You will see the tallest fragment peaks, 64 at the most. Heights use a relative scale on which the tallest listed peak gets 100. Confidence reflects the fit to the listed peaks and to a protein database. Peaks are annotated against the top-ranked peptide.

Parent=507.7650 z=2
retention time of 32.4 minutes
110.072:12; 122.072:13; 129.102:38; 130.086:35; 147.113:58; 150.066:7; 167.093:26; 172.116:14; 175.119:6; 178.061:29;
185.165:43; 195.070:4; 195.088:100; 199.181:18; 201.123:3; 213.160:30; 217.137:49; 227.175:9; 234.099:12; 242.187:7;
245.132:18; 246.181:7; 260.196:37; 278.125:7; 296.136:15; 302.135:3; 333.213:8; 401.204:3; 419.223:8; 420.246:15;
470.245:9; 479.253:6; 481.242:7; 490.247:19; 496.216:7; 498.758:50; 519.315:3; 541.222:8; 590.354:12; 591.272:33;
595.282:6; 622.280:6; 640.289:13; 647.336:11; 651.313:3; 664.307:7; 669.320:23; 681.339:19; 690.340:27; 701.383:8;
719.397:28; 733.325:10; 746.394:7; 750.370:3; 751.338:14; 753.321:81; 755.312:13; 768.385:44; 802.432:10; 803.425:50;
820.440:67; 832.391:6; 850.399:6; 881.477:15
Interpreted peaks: 147.113 y(1) +K, 246.181 y(2) +V, 333.213 y(3) +S, 420.246 y(4) +S, 519.315 y(5) +V, 590.354 y(6) +A, 719.397 y(7) +E, 820.440 y(8) +T, 479.253 y(9)^2 +H, 195.088 b(2) +GH, 296.136 b(3) +T, 496.216 b(5) +EA, 595.282 b(6) +V, 129.102 y(1)-18, 130.086 y(1)-17, 701.383 y(7)-18, 802.432 y(8)-18, 470.245 y(9)-18^2, 278.125 b(3)-18, 664.307 b(7)-18, 751.338 b(8)-18, 850.399 b(9)-18, 167.093 a(2), 498.758 p-18^2, 302.135 TEA internal, 401.204 TEAV internal, 110.072 Imm-H
Possible identities:
#1 GHTEAVSSVK (99%)
Precursor mass error: +1.3 ppm
Share of listed intensity explained: 44%
Bonds covered: 9 of 9
Protein's organism: Homo sapiens
Neutral mass: 1013.515 Da

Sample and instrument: Sample organism: Homo sapiens. Fragmentation used: HCD.